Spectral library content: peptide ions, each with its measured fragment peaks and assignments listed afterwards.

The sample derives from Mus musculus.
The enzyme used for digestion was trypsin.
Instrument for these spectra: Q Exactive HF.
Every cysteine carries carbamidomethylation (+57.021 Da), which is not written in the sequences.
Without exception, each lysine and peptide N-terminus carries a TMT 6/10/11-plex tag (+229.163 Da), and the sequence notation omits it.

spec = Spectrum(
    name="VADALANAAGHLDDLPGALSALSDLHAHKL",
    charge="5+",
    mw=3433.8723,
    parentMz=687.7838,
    MZ=[120.0811, 155.0703, 155.0817, 157.1337, 159.0767, 167.0928, 173.1497, 175.1191, 183.1494, 185.1288, 195.0881, 201.1233, 209.1034, 211.1442, 223.1553, 226.1188, 229.1669, 230.1703, 248.1807, 250.1185, 251.1503, 254.1499, 266.1248, 272.1606, 301.2439, 304.0273, 315.2588, 326.1707, 329.2385, 343.2545, 366.1768, 376.2756, 379.7829, 386.2601, 397.2077, 415.3032, 417.7609, 424.3141, 451.2041, 453.2092, 473.3289, 474.2197, 474.3037, 475.3437, 481.2043, 487.3070, 489.3600, 495.3242, 506.2361, 507.9781, 513.3347, 515.3028, 538.2257, 543.3711, 555.6505, 566.2940, 575.3328, 584.3713, 586.3400, 587.3047, 593.6597, 593.9932, 596.8354, 610.8318, 626.4182, 631.8748, 637.3294, 650.3862, 653.3785, 656.4555, 667.3719, 671.4280, 697.4554, 699.4232, 701.4382, 709.2212, 710.9087, 718.9169, 724.8885, 751.4085, 767.4490, 770.4608, 773.3958, 782.4022, 790.0399, 795.3984, 824.9469, 829.9397, 830.1614, 834.5167, 838.9435, 857.5295, 884.5029, 890.4848, 915.9793, 955.5410, 1026.5798, 1036.5769, 1083.5986, 1202.7430],
    intensity=[16, 5, 37, 6, 5, 11, 4, 4, 6, 4, 6, 4, 13, 6, 4, 31, 3, 71, 50, 3, 15, 13, 5, 5, 4, 12, 4, 5, 13, 3, 4, 44, 3, 6, 10, 3, 18, 4, 3, 4, 13, 3, 12, 5, 11, 3, 34, 5, 4, 3, 14, 38, 4, 4, 5, 4, 34, 12, 30, 3, 5, 11, 18, 19, 37, 20, 5, 11, 4, 5, 9, 6, 41, 30, 3, 6, 31, 4, 16, 4, 5, 16, 6, 100, 4, 4, 19, 6, 4, 10, 39, 4, 11, 4, 15, 14, 19, 5, 29, 4],
    label=["", "", "PG internal", "AL-CO internal", "SA internal", "GH-CO internal", "", "", "LP-CO internal", "AL internal", "GH internal", "LS internal", "HA internal", "LP internal", "HL-CO internal", "PGA internal", "", "tag ion", "", "", "HL internal", "ALS-H2O internal", "AGH internal", "ALS internal", "a1", "", "", "DLP internal", "b1", "", "HLD internal", "", "", "", "", "", "y5(2+)", "", "", "SDLH internal", "", "", "y6(2+)", "", "HLDD internal", "a3", "y2", "HK internal", "", "", "", "b3", "", "", "", "", "y8(2+)", "", "b4", "", "", "", "", "b11(2+)", "y3", "y9(2+)", "", "", "", "", "b12(2+)", "a5", "y4", "b5", "", "", "y11(2+)", "", "b13(2+)", "", "y12(2+)", "b6", "b14-H2O(2+)", "b14(2+)", "", "", "", "b15-H2O(2+)", "", "y5", "b15(2+)", "", "b7", "", "b17(2+)", "b8", "b9", "", "b10", ""]
)
Conf.: very strong

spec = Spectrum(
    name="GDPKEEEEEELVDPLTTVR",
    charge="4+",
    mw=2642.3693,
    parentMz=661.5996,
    MZ=[120.0811, 158.0925, 159.0919, 169.0973, 173.1286, 175.1191, 183.1493, 185.0923, 185.1651, 195.0766, 197.1287, 201.1236, 211.1442, 213.0870, 213.1600, 215.1027, 215.1391, 230.1703, 231.0977, 241.0819, 248.1808, 257.1608, 259.0925, 274.1873, 284.1603, 287.1916, 294.1813, 304.2180, 308.1604, 312.1919, 315.2592, 326.1710, 330.2338, 334.7079, 343.2545, 343.7133, 352.1138, 358.2081, 370.1245, 375.2358, 376.2757, 377.2183, 386.2596, 388.1349, 395.2288, 402.2184, 413.2392, 414.7708, 420.7331, 428.7683, 433.2979, 459.2566, 476.2828, 479.2920, 493.2896, 504.3339, 543.3708, 543.8134, 557.3090, 557.8108, 571.3548, 575.3716, 584.3613, 589.3669, 608.3348, 622.3322, 642.3937, 668.4088, 669.3882, 672.8562, 686.4194, 686.8533, 705.4142, 713.4033, 737.3774, 742.3683, 750.8744, 751.3748, 792.8934, 801.4467, 801.8986, 806.8914, 815.3953, 815.8961, 842.4455, 858.4415, 872.4385, 900.5151, 943.4930, 971.4888, 979.4857, 1013.6008, 1027.6151, 1072.5352, 1100.5306, 1201.5796, 1218.5853, 1229.5737, 1473.6571, 1475.6666],
    intensity=[2, 4, 3, 2, 3, 18, 12, 6, 4, 2, 2, 2, 7, 5, 2, 2, 3, 21, 2, 15, 7, 5, 8, 4, 2, 3, 3, 2, 2, 5, 2, 3, 5, 3, 3, 5, 4, 2, 3, 5, 8, 2, 2, 2, 4, 58, 3, 2, 2, 13, 2, 3, 23, 4, 17, 2, 2, 7, 2, 23, 2, 2, 3, 14, 10, 31, 5, 5, 3, 13, 100, 37, 3, 3, 16, 2, 3, 48, 2, 16, 19, 3, 3, 44, 3, 2, 4, 7, 2, 5, 2, 2, 4, 3, 6, 3, 2, 6, 2, 2],
    label=["", "y1-NH3", "", "", "TV-CO internal", "y1", "PL-CO internal", "DP-CO internal", "LV-CO internal", "", "LT-H2O internal", "TV internal", "PL internal", "DP internal", "LV internal", "VD internal", "LT internal", "tag ion", "EE-CO internal", "EE-H2O internal", "", "y2-NH3", "EE internal", "y2", "", "b1", "PLT-H2O internal", "", "", "PLT internal", "", "DPL internal", "", "y6-H2O(2+)", "", "y6(2+)", "", "y3-NH3", "EEE-H2O internal", "y3", "", "", "", "EEE internal", "", "b2", "PLTT internal", "", "", "b4(2+)", "", "y4-NH3", "y4", "", "b5(2+)", "", "", "", "", "b6(2+)", "y5-H2O", "", "PKE internal", "y5", "", "b7(2+)", "", "y6-H2O", "y6-NH3", "", "y6", "b8(2+)", "", "PKEE internal", "", "b9-H2O(2+)", "", "b9(2+)", "", "y7", "", "b10-H2O(2+)", "", "b10(2+)", "PKEEE internal", "", "b11(2+)", "y8", "", "PKEEEE internal", "b13(2+)", "y9", "", "", "", "", "", "", "", ""]
)
Conf.: very strong